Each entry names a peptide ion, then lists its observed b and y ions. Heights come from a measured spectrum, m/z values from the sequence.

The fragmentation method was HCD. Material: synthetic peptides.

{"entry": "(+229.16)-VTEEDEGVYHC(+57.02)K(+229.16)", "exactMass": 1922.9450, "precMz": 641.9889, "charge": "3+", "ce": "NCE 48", "mz": [329.239, 337.186, 376.276, 418.718, 430.286, 536.306, 559.329, 673.365, 688.371, 803.398, 836.429, 932.441, 989.462, 1088.531], "rel": [62, 20, 59, 1, 30, 100, 37, 15, 22, 58, 4, 16, 18, 2], "ann": ["b1", "y3^2", "y1", "y4^2", "b2", "y2", "b3", "y3", "b4", "b5", "y4", "b6", "b7", "b8"]}

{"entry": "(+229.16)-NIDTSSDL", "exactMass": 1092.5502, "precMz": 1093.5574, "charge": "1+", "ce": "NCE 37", "mz": [247.129, 344.213, 457.297, 572.324, 673.372, 760.404, 847.436, 962.463], "rel": [1, 100, 23, 84, 14, 7, 3, 13], "ann": ["y2", "b1", "b2", "b3", "b4", "b5", "b6", "b7"]}

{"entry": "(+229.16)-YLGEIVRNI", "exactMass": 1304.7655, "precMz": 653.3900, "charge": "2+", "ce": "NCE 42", "mz": [132.102, 246.145, 393.234, 402.246, 501.314, 506.318, 530.821, 563.339, 587.843, 614.398, 692.382, 743.441, 800.462, 805.466, 904.534, 913.547], "rel": [2, 7, 49, 7, 13, 20, 21, 20, 6, 14, 100, 2, 22, 43, 12, 16], "ann": ["y1", "y2", "b1", "y3", "y4", "b2", "b7^2", "b3", "b8^2", "y5", "b4", "y6", "y7", "b5", "b6", "y8"]}

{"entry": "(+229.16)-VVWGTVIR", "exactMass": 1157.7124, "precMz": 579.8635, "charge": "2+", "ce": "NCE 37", "mz": [175.119, 288.203, 329.239, 387.271, 428.307, 488.319, 545.341, 614.386, 671.408, 731.420, 772.456, 830.488, 871.524, 984.608], "rel": [100, 16, 64, 15, 43, 3, 20, 16, 22, 38, 69, 70, 45, 18], "ann": ["y1", "y2", "b1", "y3", "b2", "y4", "y5", "b3", "b4", "y6", "b5", "y7", "b6", "b7"]}

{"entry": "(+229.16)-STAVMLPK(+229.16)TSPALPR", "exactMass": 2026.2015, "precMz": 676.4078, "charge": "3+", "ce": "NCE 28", "mz": [175.119, 272.172, 317.202, 418.250, 489.287, 553.346, 588.355, 598.372, 640.378, 643.899, 654.914, 694.423, 719.396, 720.434, 737.939, 741.425, 769.968, 805.487, 821.984, 832.480, 856.010, 878.526, 927.052, 1195.736], "rel": [21, 19, 13, 8, 11, 10, 24, 100, 9, 30, 20, 11, 31, 19, 20, 7, 9, 9, 17, 21, 12, 34, 9, 9], "ann": ["y1", "y2", "b1", "b2", "b3", "y5", "b4", "y9^2", "y6", "b8^2", "y10^2", "b9^2", "b5", "y11^2", "b10^2", "y7", "y12^2", "y13^2", "b12^2", "b6", "y14^2", "b13^2", "b14^2", "y9"]}

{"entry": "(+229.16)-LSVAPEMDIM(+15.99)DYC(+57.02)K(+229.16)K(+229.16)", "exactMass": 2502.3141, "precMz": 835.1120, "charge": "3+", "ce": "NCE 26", "mz": [343.254, 367.270, 376.276, 430.286, 447.286, 528.817, 586.331, 600.392, 659.849, 716.391, 733.534, 773.904, 826.487, 839.424, 893.564, 952.472, 957.528, 987.991, 1037.525, 1056.628, 1064.530, 1072.555, 1081.041, 1171.655, 1185.639, 1447.701], "rel": [27, 1, 13, 11, 4, 100, 9, 44, 7, 53, 3, 5, 14, 8, 6, 45, 3, 23, 9, 4, 7, 31, 31, 6, 4, 17], "ann": ["b1", "y2^2", "y1", "b2", "y3^2", "y4^2", "y5^2", "b4", "y6^2", "y7^2", "y2", "y8^2", "b6", "y9^2", "y3", "y11^2", "b7", "y12^2", "y13^2", "y4", "b14^2", "b8", "y14^2", "y5", "b9", "b11"]}

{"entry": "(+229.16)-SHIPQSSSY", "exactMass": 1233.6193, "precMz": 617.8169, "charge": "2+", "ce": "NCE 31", "mz": [182.081, 269.113, 317.202, 332.703, 356.145, 396.732, 440.248, 443.177, 454.261, 483.764, 567.345, 571.236, 664.398, 668.289, 781.373, 792.457, 879.489, 966.521], "rel": [6, 9, 3, 6, 1, 18, 7, 1, 43, 2, 100, 1, 1, 27, 1, 10, 2, 2], "ann": ["y1", "y2", "b1", "b4^2", "y3", "b5^2", "b6^2", "y4", "b2", "b7^2", "b3", "y5", "b4", "y6", "y7", "b5", "b6", "b7"]}